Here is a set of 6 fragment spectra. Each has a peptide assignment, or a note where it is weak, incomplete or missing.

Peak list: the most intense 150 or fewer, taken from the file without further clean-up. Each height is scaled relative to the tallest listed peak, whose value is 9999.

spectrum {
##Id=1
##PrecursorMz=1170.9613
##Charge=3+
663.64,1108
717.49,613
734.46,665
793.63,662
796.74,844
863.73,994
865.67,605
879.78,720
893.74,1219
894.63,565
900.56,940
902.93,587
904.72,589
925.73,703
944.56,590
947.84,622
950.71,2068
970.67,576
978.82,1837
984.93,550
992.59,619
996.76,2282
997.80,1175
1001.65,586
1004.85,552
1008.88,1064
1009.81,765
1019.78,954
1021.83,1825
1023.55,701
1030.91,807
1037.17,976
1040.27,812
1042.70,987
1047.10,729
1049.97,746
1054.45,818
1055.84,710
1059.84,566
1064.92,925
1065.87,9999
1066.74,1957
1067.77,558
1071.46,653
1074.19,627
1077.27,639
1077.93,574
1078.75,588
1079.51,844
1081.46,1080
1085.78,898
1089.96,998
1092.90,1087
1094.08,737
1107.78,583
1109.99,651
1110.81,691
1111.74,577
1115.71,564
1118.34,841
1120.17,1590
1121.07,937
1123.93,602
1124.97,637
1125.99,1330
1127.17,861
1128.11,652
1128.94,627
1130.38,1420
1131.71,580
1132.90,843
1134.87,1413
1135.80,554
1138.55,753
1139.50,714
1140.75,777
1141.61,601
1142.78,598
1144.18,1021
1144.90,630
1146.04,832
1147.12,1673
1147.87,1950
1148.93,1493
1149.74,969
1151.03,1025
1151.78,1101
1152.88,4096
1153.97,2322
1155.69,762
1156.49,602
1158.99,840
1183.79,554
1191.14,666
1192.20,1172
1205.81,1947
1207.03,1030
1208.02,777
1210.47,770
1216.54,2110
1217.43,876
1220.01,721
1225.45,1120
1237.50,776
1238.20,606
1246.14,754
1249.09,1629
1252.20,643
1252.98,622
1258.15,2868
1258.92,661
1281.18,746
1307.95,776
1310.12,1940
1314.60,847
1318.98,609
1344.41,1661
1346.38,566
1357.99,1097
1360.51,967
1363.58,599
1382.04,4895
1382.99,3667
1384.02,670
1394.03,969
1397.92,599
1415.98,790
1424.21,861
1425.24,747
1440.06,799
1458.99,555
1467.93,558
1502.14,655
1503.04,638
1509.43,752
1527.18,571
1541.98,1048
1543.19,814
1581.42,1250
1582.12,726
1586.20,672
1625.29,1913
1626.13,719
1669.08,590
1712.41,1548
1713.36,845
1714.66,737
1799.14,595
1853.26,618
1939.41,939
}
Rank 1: LGAVVQEVSLPTFSLGLPAYYVLAASEASSNLSR as its M+1 isotope
Chance of being right: 0.90
Other contenders: nothing close
Modified residues: none; Calculated mass: 3508.8454 Da; Explained intensity: 23%; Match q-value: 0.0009; Protein: Glutamyl-tRNA(Gln) amidotransferase subunit A, chloroplastic/mitochondrial (GATA, D8RC82); Precursor neutral mass: 3509.862 Da (M+1 peak)
Identified fragments: y6 663.64, b8 796.74, y8 863.73, b9-H2O 865.67, y9 950.71, b10-H2O 978.82, b10 996.76, b10 13C 997.80, y10 1021.83, a11 1065.87, b22++ 1152.88, y22++ 1158.99, y12 1205.81, y25++ 1314.60, y26++ 1357.99, y14 1467.93, b15 1541.98, b32++ 1625.29, y17 1799.14

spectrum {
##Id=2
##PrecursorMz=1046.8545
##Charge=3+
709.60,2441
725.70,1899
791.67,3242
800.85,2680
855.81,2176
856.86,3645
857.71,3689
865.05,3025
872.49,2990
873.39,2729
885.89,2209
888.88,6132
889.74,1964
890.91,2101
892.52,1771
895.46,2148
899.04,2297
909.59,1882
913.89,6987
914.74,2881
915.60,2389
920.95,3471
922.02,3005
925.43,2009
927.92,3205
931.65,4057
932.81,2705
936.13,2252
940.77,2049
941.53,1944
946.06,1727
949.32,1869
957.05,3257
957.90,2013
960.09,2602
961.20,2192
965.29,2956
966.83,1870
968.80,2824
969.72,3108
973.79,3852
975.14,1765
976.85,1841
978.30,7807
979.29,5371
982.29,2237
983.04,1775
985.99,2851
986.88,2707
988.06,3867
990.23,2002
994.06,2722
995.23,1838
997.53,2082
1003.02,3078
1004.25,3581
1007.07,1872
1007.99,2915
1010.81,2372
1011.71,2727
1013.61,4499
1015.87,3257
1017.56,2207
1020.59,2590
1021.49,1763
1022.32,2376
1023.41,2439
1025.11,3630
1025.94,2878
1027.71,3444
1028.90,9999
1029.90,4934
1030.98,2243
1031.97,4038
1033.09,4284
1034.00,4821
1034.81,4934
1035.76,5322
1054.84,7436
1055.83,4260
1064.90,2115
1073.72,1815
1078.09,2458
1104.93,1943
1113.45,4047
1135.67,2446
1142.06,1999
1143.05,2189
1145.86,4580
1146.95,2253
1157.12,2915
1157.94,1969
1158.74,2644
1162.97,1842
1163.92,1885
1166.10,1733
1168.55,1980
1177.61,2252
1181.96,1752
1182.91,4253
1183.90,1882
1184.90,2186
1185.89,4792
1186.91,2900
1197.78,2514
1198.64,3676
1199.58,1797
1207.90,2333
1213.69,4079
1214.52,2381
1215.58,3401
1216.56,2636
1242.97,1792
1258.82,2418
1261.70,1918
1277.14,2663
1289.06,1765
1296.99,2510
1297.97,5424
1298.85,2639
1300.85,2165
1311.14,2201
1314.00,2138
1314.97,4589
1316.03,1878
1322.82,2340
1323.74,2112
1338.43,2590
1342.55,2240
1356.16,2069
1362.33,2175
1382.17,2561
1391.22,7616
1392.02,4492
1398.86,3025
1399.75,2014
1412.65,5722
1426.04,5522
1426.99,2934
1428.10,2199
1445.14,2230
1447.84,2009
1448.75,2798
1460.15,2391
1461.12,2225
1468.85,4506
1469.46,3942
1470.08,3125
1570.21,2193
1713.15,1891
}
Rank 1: EDLPEELVFHIN[Deamidated]YLGADQPTFTLNFSK
Chance of being right: 0.60
Other contenders: EDLPEELVFHINYLGADQPTFTLN[Deamidated]FSK, 0.15; EDLPEELVFHINYLGADQ[Deamidated]PTFTLNFSK, 0.10; other, 0.15
Precursor neutral mass: 3137.542 Da
Identified fragments for the leading candidate: y6 709.60, y7 856.86, b14++ 857.71, y26+++ 1004.25, y9 1054.84, y9 13C 1055.83, y10 1182.91, y10 13C 1183.90, y21++ 1213.69, y11 1297.97, y11 13C 1298.85, b11 or b23++ 1322.82, y13 1426.04, y13 13C 1426.99

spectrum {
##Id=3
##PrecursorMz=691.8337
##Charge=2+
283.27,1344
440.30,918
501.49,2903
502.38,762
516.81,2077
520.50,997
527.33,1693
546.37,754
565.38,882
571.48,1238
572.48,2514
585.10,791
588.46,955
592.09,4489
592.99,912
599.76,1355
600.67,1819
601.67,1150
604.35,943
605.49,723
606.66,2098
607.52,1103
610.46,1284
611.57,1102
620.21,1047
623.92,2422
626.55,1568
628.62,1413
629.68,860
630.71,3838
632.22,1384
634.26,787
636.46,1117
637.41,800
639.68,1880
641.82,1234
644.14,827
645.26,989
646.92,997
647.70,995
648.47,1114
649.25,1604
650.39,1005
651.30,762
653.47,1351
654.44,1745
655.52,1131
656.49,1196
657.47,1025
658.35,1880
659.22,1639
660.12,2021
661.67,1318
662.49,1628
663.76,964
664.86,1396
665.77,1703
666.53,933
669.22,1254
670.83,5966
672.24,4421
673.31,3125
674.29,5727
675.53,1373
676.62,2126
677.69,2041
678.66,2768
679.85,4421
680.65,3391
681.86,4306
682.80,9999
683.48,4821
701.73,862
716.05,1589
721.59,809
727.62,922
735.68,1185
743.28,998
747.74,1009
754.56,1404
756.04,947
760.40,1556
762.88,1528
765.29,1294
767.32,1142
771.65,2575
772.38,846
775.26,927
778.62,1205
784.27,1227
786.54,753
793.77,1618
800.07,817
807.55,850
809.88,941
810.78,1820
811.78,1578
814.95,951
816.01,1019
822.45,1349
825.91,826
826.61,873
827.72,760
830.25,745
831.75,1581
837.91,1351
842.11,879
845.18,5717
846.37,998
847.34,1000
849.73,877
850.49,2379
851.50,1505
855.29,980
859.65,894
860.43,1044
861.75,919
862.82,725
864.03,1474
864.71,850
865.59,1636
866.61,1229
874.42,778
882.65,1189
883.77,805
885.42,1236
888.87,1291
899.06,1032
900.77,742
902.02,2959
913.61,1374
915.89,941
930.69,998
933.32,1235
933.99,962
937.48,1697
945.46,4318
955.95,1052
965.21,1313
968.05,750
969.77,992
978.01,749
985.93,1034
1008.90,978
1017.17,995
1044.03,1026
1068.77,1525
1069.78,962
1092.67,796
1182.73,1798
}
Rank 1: SLNW[Dioxidation]DYAPLGSK
Chance of being right: 0.90
Other contenders: nothing close
Modified residues: dioxidation on W4; Calculated mass: 1381.6514 Da; Explained intensity: 12%; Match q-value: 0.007; Protein: Uncharacterized protein (SELMODRAFT_233415, D8S8T4); Precursor neutral mass: 1381.653 Da
Identified fragments: y5 501.49, y5 13C 502.38, y6 572.48, y10++ 592.09, b5 648.47, p-H2O++ 682.80, y8 850.49, y8 13C 851.50, b9 1092.67, y10 1182.73

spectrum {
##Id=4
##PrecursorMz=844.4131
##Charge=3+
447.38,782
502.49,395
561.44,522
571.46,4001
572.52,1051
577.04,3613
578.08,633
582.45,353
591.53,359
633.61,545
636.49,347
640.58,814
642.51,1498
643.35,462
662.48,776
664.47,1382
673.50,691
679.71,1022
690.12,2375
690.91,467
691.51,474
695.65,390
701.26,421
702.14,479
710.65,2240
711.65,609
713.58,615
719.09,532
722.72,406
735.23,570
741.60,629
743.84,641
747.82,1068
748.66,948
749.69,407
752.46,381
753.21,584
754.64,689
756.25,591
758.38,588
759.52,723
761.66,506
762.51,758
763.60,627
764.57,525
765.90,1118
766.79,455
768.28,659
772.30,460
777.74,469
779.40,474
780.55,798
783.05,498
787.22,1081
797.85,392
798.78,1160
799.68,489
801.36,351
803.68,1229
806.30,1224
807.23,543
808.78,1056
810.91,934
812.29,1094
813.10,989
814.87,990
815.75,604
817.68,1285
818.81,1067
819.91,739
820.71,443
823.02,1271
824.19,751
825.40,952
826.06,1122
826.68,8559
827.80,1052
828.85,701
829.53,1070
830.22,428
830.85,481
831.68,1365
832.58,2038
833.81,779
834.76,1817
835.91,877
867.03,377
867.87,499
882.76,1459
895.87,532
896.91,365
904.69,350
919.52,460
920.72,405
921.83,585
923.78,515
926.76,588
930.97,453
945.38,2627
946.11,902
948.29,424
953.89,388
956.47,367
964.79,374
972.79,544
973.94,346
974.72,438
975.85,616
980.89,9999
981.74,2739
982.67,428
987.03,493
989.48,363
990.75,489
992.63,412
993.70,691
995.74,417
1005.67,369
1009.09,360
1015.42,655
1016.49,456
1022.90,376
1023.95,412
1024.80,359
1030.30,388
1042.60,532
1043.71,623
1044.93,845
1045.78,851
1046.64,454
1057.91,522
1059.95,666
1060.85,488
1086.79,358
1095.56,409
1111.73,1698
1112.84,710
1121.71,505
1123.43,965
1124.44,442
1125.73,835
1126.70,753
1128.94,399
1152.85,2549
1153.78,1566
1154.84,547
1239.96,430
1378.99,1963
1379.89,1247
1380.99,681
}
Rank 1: MNEDEHELLPAVPEGAGVAPPTEK as its M+1 isotope
Chance of being right: 0.70
Other contenders: MN[Deamidated]EDEHELLPAVPEGAGVAPPTEK, 0.15; other, 0.15
Protein: Integral membrane single C2 domain protein (NTMC2T2.3_1, D8RTE8); Precursor neutral mass: 2530.217 Da (M+1 peak)
Identified fragments for the leading candidate: y5 571.46, y5 13C 572.52, y12++ 577.04, b11++ 640.58, y6 642.51, y6 13C 643.35, b12++ 690.12, y15++ 710.65, y7 741.60, y8 798.78, y8 13C 799.68, y17-H2O++ 814.87, b15++ 831.68, y10 926.76, b18++ 945.38, b19++ 980.89, b9 1111.73, b9 13C 1112.84, y12 1152.85, y12 13C 1153.78, b12 1378.99, b12 13C 1379.89

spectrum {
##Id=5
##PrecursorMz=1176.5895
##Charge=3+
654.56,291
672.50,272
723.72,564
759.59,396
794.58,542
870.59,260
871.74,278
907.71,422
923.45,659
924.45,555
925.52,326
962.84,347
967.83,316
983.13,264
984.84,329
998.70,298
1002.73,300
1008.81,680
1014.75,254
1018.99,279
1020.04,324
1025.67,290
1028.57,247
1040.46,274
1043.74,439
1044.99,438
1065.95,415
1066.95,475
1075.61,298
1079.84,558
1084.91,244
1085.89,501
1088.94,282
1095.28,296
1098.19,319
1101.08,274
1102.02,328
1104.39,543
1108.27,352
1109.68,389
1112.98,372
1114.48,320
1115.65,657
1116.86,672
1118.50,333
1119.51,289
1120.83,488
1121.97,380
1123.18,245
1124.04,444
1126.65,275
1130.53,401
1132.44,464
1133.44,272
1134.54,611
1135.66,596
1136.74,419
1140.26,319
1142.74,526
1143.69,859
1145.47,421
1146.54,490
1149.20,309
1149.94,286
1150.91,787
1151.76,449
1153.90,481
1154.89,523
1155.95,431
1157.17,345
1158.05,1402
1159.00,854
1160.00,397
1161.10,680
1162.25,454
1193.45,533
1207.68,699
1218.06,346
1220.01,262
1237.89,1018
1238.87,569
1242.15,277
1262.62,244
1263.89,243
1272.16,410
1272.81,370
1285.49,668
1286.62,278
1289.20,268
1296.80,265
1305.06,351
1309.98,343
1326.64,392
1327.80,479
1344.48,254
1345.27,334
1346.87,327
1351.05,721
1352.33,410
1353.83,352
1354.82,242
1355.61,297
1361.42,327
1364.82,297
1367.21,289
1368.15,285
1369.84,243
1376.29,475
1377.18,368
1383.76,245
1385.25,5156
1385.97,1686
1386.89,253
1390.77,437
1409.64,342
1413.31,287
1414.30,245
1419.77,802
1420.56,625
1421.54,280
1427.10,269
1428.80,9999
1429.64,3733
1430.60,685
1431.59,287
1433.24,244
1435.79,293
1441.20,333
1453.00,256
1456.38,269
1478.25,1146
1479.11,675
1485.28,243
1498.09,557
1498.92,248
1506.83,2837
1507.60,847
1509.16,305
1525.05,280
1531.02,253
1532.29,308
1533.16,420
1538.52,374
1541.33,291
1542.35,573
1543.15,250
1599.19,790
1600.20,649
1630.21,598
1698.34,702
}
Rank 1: SLEDAGVSPEEVNYIN[Deamidated]AHATSTVVGDLAEINAIK
Chance of being right: 0.45
Other contenders: SLEDAGVSPEEVNYINAHATSTVVGDLAEIN[Deamidated]AIK, 0.30; SLEDAGVSPEEVN[Deamidated]YINAHATSTVVGDLAEINAIK, 0.05; other, 0.20
Precursor neutral mass: 3526.747 Da
Identified fragments for the leading candidate: b11 1114.48, y11 1142.74, b22++ 1143.69, y22++ 1158.05, y26++ 1385.25, b27++ 1385.97, y27-H2O++ 1419.77, y27++ 1428.80, y28++ 1478.25, y29++ 1506.83

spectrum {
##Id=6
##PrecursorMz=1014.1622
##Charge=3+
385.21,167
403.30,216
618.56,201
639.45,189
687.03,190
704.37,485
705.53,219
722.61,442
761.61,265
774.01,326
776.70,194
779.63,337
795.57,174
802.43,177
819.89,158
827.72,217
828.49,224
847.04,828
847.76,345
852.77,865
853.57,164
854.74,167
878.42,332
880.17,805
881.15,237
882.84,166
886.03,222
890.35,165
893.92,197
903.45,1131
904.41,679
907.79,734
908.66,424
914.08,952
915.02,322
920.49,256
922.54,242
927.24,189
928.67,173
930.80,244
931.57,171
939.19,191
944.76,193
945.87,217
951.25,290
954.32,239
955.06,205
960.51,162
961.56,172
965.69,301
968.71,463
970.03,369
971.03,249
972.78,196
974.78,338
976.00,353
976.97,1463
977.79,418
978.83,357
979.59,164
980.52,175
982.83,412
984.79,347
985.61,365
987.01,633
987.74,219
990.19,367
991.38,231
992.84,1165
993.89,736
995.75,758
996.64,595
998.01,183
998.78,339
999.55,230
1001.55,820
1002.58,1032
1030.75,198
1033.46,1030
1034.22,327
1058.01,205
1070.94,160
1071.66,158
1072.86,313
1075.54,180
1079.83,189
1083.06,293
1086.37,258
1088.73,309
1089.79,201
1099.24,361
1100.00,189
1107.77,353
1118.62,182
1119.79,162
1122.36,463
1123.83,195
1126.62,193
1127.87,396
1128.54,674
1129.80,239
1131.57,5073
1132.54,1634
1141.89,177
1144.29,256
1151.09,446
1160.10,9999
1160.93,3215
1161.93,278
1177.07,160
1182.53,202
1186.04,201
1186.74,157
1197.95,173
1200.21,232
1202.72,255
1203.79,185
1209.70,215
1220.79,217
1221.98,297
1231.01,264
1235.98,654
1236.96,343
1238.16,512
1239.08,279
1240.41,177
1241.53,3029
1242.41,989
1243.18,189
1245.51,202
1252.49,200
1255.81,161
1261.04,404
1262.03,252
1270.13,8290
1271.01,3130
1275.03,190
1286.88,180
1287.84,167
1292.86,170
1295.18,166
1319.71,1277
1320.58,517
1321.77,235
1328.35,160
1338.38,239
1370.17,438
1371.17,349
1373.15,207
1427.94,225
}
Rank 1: WDTVGYGPVLM[Oxidation]TPSFHPGQ[Deamidated]YASVVTWK
Chance of being right: 0.35
Other contenders: other, 0.65
Precursor neutral mass: 3039.465 Da
Identified fragments: b3 403.30, y23+++ 847.04, y15++ 852.77, y24+++ 880.17, y25+++ 914.08, y17++ 976.97, y18++ 1033.46, y20++ 1131.57, y21++ 1160.10, y22++ 1241.53, y23++ 1270.13, y24++ 1319.71

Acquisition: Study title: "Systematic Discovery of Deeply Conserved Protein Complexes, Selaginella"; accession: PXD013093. In terms of species, the sample is from Selaginella moellendorffii. Digestion: trypsin. Run on Orbitrap Fusion Lumos. Low-resolution MS/MS; allow 0.5 m/z on fragment masses.